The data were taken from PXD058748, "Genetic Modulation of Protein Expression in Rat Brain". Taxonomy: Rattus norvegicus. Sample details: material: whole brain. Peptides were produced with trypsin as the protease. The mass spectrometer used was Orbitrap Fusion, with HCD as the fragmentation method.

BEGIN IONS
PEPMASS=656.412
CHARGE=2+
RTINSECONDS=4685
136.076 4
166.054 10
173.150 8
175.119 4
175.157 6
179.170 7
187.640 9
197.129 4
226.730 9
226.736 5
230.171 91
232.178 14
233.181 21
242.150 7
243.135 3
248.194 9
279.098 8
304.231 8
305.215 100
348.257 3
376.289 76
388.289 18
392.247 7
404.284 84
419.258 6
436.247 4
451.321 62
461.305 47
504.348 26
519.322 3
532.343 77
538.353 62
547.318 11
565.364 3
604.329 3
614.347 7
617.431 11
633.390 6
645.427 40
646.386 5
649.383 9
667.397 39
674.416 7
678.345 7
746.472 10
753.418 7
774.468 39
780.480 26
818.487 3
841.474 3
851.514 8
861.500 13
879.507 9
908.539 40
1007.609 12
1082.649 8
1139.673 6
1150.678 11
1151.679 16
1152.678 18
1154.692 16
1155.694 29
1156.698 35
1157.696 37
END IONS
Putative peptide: [TMTpro]-VGALESK[TMTpro] (secure, 98%)
Molecular formula: C46[13C]14H104N10[15N]4O17
Calculated monoisotopic mass: 1310.8055 Da
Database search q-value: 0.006
Measured neutral mass: 1310.809 Da
Residues whose order the peaks leave open: none
Fragment matches: 451.321 is y1 +K[TMTpro], 538.353 is y2 +S, 667.397 is y3 +E, 780.480 is y4 +L, 851.514 is y5 +A, 908.539 is y6 +G, 404.284 is b1 +[TMTpro]-V, 461.305 is b2 +G, 532.343 is b3 +A, 645.427 is b4 +L, 774.468 is b5 +E, 861.500 is b6 +S, 649.383 is y3-H2O, 376.289 is a1, 504.348 is a3, 617.431 is a4, 746.472 is a5, 242.150 is int GAL, 243.135 is int LE, 305.215 is intact tag